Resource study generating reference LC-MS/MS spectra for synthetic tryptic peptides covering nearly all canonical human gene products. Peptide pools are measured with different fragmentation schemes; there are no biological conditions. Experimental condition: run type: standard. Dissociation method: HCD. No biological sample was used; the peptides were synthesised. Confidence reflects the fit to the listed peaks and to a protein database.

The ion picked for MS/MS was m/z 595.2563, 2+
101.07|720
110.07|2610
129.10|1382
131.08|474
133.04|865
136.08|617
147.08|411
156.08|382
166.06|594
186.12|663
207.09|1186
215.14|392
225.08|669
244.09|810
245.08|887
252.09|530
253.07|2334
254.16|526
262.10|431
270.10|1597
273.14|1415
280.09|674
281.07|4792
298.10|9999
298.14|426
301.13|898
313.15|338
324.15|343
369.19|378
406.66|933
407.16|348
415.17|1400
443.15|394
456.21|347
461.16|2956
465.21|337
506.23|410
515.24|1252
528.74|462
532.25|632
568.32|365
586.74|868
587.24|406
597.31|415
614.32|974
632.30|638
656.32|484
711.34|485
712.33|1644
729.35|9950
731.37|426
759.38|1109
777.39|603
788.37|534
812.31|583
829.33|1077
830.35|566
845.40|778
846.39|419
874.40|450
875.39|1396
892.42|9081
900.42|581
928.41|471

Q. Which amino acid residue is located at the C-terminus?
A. Aspartate (D)

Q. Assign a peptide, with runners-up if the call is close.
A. C[Carbamidomethyl]HYPRDVQD - very strong, 99%

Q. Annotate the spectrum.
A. 262.10 y2+, 632.30 y5+, 729.35 y6+, 892.42 y7+, 515.24 y8++, 298.10 b2+, 461.16 b3+, 415.17 b6++, 928.41 b7+, 528.74 b8++, 244.09 y2-H2O+, 245.08 y2-NH3+, 711.34 y6-H2O+, 712.33 y6-NH3+, 874.40 y7-H2O+, 875.39 y7-NH3+, 506.23 y8-H2O++, 280.09 b2-H2O+, 443.15 b3-H2O+, 812.31 b6-NH3+, 406.66 b6-NH3++, 133.04 a1+, 270.10 a2+, 900.42 a7+, 586.74 prec-NH3++, 254.16 int PR, 273.14 int HY-CO, 301.13 int HY, 369.19 int PRD, 532.25 int YPRD, 101.07 imm(Q), 110.07 imm(H), 136.08 imm(Y)

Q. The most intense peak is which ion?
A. What appears at m/z 298.10 is b2+, namely the first 2 residues (CH), charge 1+.